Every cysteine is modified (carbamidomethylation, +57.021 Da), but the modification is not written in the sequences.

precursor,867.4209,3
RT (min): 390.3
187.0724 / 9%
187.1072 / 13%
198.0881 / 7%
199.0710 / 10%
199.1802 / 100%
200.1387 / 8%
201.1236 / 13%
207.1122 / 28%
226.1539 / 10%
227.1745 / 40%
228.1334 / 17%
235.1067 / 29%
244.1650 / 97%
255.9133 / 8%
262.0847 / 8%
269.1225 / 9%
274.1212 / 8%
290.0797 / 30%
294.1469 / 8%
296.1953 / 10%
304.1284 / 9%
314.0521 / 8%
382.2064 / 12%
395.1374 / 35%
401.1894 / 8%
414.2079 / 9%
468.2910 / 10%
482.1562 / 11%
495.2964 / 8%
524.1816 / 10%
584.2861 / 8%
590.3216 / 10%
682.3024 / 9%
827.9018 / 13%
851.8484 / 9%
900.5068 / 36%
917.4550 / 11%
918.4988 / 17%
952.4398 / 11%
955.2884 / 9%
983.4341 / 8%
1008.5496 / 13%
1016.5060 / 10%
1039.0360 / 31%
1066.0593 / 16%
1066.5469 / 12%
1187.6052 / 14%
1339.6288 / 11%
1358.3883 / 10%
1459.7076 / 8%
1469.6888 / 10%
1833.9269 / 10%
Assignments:
| m/z | ion |
|---|---|
| 244.1650 | y2 |
| 395.1374 | b3 |
| 1039.0360 | y19^2 |
| 235.1067 | b2 |
| 207.1122 | a2 |
| 382.2064 | internal PGNL |
| 952.4398 | y8 |
| 524.1816 | b4 |
| 226.1539 | y2-H2O |
| 1469.6888 | y13 |
| 269.1225 | internal PGN |
Proposed sequence: YACEPGNLLLADAFINIDHNDPK
Certainty: 0.90
Calculated mass: 2599.2377 Da
Intensity explained: 33%
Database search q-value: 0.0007
From protein: Hydroxysteroid dehydrogenase-like protein 2 (TRIADDRAFT_58889, B3S3Y5)
Measured neutral mass: 2599.241 Da
Order not fixed by the main ion series: Y1-A2, P5-L10, A11-I15, N16-D21, P22-K23

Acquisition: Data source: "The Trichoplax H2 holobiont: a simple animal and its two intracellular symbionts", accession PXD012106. This sample is of Trichoplax sp. H2 origin. Sample conditions: material: whole animals. The peptides result from digestion with trypsin. Spectra from Q Exactive, fragmentation method HCD.